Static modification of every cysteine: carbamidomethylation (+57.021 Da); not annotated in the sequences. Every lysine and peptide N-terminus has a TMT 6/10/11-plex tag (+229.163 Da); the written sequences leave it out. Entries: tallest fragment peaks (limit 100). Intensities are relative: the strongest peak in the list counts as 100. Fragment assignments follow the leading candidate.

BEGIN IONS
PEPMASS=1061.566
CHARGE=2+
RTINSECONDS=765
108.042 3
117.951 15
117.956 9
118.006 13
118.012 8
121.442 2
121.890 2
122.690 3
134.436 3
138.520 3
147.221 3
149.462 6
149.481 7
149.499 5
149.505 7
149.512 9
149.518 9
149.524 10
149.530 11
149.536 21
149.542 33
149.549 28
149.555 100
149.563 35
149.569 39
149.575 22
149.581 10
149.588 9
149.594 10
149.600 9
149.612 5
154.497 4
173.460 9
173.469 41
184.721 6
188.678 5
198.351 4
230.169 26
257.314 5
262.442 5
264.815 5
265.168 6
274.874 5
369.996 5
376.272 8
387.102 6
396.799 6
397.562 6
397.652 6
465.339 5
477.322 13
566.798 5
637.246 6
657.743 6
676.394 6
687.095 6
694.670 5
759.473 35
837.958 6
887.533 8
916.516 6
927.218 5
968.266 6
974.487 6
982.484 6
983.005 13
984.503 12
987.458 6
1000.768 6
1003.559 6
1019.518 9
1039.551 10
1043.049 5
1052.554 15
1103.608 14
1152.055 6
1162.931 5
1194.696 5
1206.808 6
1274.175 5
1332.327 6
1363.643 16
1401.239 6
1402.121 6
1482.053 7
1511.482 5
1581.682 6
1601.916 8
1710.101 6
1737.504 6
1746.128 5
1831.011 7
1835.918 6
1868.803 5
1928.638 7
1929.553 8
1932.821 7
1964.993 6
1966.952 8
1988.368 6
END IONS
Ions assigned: 759.473: b3, 230.169: intact tag, 1363.643: y9, 1052.554: precursor-18^2, 1103.608: b6, 477.322: y2, 1019.518: y6, 887.533: b4, 376.272: y1, 1835.918: y11
Candidates:
- GKDQSEYYSETK: 90%
Calculated monoisotopic mass: 2121.1198 Da | Matched intensity: 15% | Backbone bonds with an ion: 6 of 11 | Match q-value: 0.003 | Precursor neutral mass: 2121.117 Da | Residues whose order the peaks leave open: K2-D3, S5-E6, Y7-E10

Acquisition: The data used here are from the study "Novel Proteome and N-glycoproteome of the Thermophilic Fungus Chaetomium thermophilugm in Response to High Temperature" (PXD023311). Species: Thermochaetoides thermophila. Recorded for this sample: strain: CGMCC 3.17990; material: mycelium; medium: CCM medium; time: 3 days growth; temperature: 30, 50 and 55 °C mixed in one TMT set; fraction: 11. Digestion enzyme: trypsin. Recorded with HCD fragmentation (instrument: Q Exactive Plus).